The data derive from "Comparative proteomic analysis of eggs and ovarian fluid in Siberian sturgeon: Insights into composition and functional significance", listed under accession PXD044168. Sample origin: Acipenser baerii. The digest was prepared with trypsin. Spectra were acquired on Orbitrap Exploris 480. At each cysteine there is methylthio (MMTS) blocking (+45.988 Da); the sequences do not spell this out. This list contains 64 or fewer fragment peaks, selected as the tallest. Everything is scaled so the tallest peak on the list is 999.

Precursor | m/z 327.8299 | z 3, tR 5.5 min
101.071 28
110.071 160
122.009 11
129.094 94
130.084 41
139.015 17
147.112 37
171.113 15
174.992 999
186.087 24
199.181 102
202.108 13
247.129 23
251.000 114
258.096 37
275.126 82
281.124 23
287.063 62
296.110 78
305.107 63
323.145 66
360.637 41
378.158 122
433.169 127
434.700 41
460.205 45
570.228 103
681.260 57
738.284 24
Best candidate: IIGQHHCK
Match probability: 99%
Other candidates: none
PTMs: only the fixed ones
Bonds covered: 6 of 7
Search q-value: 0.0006
Peaks accounted for:
y(1) +K	147.112
y(2) +C	296.110
y(3) +H	433.169
y(4) +H	570.228
y(6)++ +GQ	378.158
y(7)++ +I	434.700
y(1)-NH3	130.084
y(5)-NH3	681.260
y(6)-NH3	738.284
a(2)	199.181
int GQH	323.145
int GQHH	460.205
imm. Q	101.071
imm. H	110.071